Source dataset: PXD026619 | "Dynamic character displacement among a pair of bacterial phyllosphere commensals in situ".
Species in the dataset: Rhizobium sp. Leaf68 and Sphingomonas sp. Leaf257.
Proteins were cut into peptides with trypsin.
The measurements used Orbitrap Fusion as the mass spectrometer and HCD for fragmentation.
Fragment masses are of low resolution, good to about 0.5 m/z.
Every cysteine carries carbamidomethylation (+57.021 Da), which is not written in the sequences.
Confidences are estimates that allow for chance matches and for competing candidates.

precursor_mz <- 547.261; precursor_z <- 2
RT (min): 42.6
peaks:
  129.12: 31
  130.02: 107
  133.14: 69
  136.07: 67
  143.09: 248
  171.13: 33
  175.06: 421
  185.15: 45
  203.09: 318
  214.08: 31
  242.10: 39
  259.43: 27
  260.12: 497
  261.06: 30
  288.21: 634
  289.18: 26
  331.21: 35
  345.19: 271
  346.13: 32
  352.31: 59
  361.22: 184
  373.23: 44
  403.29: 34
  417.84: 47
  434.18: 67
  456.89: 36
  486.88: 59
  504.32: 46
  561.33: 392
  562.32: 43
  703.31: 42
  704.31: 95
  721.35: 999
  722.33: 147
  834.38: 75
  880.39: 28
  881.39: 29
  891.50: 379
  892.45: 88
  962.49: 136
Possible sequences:
  MAGICGTDLR 99%
Modified residues: only the fixed ones
Calculated mass: 1092.5056 Da
Backbone bonds with an ion: 8 of 9
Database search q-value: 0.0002
From protein: Alcohol dehydrogenase catalytic domain-containing protein (N4G62_07875, A0ABU5LPU5)
Location: 34-43
Order taken from the database: L9-R10
Ions assigned: a2 or y1 at 175.06, b2-H2O at 185.15, b2 at 203.09, b3-H2O at 242.10, b3 at 260.12, y2 at 288.21, a4 at 345.19, y6++ at 361.22, b4 at 373.23, y3 at 403.29, y7++ at 417.84, y4 at 504.32, y5 at 561.33, y6-H2O at 703.31, y6-NH3 at 704.31, y6 at 721.35, y6 isotope at 722.33, y7 at 834.38, y8 at 891.50, y8 isotope at 892.45, y9 at 962.49